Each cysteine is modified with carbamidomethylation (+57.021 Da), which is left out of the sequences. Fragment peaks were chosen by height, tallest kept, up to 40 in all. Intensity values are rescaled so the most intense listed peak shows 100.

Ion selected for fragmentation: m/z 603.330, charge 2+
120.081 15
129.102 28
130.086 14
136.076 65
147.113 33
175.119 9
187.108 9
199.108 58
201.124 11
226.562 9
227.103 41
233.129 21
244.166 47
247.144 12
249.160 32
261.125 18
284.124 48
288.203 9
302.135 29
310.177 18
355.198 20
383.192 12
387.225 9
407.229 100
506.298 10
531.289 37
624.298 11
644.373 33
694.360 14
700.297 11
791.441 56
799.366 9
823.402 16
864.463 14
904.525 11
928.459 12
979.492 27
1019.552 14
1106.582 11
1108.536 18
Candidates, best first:
* VSDIFIGGELR (0.99)
Modifications: none
Theoretical neutral mass: 1204.6452 Da
Explained intensity: 29%
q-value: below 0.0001
Organism: Fervidobacterium pennivorans
Order not shown by the fragments: G7-E9
Peak assignments: 175.119: y1, 288.203: y2, 531.289: y5, 644.373: y6, 791.441: y7, 904.525: y8, 1019.552: y9, 1106.582: y10, 187.108: b2, 302.135: b3, 284.124: b3-H2O, 120.081: imm F

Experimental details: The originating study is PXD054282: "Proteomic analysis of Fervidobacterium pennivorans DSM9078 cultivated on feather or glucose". Organism of origin: Fervidobacterium pennivorans DSM 9078. Conditions of this sample: strain: DSM 9078; genome: CP003260. Cleaved with trypsin. Spectra from Orbitrap Exploris 480.